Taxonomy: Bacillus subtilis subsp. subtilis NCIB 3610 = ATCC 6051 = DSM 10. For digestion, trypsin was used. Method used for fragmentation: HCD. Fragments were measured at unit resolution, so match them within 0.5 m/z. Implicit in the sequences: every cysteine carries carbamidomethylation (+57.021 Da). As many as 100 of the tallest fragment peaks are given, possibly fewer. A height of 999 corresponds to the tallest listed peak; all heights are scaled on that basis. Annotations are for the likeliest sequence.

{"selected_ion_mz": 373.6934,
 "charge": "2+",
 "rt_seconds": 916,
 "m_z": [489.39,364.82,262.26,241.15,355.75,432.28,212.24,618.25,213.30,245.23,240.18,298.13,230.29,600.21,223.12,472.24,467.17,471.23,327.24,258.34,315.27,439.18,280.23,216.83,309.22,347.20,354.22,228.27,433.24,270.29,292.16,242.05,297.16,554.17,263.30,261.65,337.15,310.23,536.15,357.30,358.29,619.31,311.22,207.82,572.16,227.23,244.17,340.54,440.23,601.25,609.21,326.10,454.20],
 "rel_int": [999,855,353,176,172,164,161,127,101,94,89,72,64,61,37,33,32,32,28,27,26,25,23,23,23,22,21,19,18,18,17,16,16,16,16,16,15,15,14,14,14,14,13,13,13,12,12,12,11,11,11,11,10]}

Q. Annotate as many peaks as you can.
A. 262.26 y2 +SR; 432.28 y4 +GL; 216.83 y4²⁺; 489.39 y5 +G; 618.25 y6 +E; 258.34 b2 +QE; 315.27 b3 +G; 471.23 y5-H2O; 240.18 b2-H2O; 241.15 b2-NH3; 298.13 b3-NH3; 354.22 b4-H2O; 467.17 b5-H2O; 230.29 a2; 245.23 y2-NH3 or y5²⁺; 364.82 prec-H2O²⁺; 433.24 y4+i; 619.31 y6+i

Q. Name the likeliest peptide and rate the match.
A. QEGGLSR
Confidence in the match: probable, 95%